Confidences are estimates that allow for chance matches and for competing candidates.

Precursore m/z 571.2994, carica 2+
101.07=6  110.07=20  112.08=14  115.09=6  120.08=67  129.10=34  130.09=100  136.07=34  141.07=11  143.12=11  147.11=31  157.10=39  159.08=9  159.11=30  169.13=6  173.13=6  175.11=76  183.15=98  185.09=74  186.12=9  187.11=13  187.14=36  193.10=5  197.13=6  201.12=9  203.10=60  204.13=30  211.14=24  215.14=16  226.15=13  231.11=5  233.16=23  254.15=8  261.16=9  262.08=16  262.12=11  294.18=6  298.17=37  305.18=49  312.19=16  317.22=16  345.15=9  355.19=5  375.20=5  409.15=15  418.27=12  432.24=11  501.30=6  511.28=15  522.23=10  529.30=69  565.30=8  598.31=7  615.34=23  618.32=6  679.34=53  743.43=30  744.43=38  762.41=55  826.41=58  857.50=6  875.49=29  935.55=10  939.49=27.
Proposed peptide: TTLFNM[Oxidation]ITGK (high)
Mods: oxidation on M6 | Molecular formula: C50H84N12O16S | Calculated mass: 1140.5849 Da | Mass error: -0.6 ppm | Explained intensity: 64% | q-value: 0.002 | Observed mass: 1140.584 Da
Interpreted peaks:
y1-NH3: 130.09
a2: 175.11
b2-H2O: 185.09
immonium F: 120.08
b2: 203.10
y7: 826.41
y7-CH4SO: 762.41
y6: 679.34
y3: 305.18
b3-H2O: 298.17
int. TL-CO: 187.14
y1-H2O: 129.10
y1: 147.11
y2: 204.13
y8-CH4SO: 875.49
y8: 939.49
y6-CH4SO: 615.34
int. LF-CO: 233.16
int. NM[Oxidation]: 262.08
int. TL: 215.14
int. FNM[Oxidation]: 409.15
y2-NH3: 187.11
y4: 418.27
int. TG-H2O: 141.07
int. FN: 262.12
int. LFNM[Oxidation]: 522.23
int. TG: 159.08
int. LF: 261.16
y2-H2O: 186.12
y5: 565.30
int. TL-H2O: 197.13
y5-CH4SO: 501.30
int. LFN: 375.20

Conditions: Digestion of the proteins employed trypsin. The experiment used Q Exactive as its mass spectrometer. Fragments with a clear isotope pattern were recalculated as singly charged ions.